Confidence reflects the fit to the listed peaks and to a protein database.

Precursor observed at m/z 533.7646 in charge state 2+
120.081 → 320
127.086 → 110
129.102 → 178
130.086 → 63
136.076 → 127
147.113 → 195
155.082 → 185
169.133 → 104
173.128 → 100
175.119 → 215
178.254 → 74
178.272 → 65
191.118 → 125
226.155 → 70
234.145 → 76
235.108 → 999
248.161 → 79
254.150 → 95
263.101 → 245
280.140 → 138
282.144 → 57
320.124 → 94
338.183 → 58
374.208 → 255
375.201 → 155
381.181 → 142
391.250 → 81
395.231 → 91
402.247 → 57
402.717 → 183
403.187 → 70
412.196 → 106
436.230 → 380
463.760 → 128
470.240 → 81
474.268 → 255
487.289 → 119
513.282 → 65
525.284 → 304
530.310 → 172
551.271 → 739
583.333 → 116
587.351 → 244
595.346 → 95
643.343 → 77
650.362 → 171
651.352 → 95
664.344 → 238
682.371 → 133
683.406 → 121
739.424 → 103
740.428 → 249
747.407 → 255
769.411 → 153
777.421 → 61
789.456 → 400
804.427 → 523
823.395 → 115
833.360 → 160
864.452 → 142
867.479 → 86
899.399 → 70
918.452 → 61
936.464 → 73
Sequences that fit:
1) DFGPVGIM[Oxidation]SK	high, 99%
Modifications: oxidation on M8 | Share of listed intensity explained: 39% | Precursor neutral mass: 1065.515 Da
Peak assignments: imm. F (120.081), y1-H2O+ (129.102), y1-NH3+ (130.086), y1+ (147.113), y2+ (234.145), a2+ (235.108), internal GPV (254.150), b2+ (263.101), b3+ (320.124), y7++ (374.208), y3+ (381.181), y8++ (402.717), y5-CH4SO+ (487.289), y6+ (650.362), y7-CH4SO+ (683.406), y8-CH4SO+ (740.428), y7+ (747.407), y8+ (804.427)
Apparently also in the isolation window: AFGHHSVSLLDGGFR (3+, m/z 533.94): y1+ (175.119), y4+ (436.230), y6+ (664.344), y7+ (777.421), y8+ (864.452), b9+ (936.464)

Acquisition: The sample was obtained from Mus musculus. Sample details: material: liver; time: adult; extract: 80S ribosome (monosome) proteins. enzyme=trypsin. Acquired on Orbitrap Fusion Lumos with HCD.